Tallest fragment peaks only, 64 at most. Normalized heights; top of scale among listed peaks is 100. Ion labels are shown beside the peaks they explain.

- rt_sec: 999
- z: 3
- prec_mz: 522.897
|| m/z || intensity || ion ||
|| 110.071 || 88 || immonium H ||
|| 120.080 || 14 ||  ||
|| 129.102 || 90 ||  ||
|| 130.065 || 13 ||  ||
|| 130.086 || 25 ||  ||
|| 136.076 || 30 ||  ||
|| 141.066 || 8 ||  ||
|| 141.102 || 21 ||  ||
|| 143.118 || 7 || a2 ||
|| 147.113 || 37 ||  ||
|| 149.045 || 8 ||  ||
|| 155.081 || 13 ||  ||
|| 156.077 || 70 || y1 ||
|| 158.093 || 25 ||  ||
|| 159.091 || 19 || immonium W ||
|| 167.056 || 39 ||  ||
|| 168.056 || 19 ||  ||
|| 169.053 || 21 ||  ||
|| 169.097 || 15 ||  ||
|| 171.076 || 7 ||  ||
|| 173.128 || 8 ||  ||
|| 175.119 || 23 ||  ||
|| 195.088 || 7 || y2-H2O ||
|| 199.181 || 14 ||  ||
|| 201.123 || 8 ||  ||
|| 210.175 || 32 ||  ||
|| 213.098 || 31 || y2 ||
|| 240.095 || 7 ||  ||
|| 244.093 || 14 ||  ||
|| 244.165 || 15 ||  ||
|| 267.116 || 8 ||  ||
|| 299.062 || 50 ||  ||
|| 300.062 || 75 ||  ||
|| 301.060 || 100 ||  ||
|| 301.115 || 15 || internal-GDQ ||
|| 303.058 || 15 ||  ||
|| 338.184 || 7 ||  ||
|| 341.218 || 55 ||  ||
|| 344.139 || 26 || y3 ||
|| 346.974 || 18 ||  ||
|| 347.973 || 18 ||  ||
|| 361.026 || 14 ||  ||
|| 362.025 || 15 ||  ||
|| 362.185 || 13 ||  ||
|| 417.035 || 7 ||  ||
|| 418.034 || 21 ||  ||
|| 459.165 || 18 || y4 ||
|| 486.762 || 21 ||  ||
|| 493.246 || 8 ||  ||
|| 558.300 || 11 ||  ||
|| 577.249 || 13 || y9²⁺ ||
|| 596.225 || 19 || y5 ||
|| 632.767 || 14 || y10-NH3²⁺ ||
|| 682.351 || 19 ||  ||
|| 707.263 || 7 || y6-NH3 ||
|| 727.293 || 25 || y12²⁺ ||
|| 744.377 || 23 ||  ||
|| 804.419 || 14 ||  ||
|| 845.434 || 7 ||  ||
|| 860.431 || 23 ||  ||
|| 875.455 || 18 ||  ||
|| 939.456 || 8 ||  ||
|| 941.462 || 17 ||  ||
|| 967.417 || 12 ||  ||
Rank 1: IGDQWDKQHDMGH
Assignment confidence: 99%
Elemental formula: C66H95N21O22S
Monoisotopic mass: 1565.6681 Da
Cleavages seen: 7 of 12

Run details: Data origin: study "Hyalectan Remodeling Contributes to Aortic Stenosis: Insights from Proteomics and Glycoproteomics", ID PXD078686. The sample derives from Homo sapiens. Human aortic valve leaflets from heart transplant donors (controls) and from patients with calcific aortic valve disease, the latter split into noncalcified and calcified regions, were profiled by extracellular matrix proteomics to study hyalectan remodelling. This dataset holds the guanidine hydrochloride (core matrisome) extracts. Recorded for this sample: material: aortic valve leaflet; extract: 4 M guanidine hydrochloride extract (core matrisome), deglycosylated. Protein digestion was performed with trypsin. The instrument in this experiment was Q Exactive HF; ions were fragmented by HCD.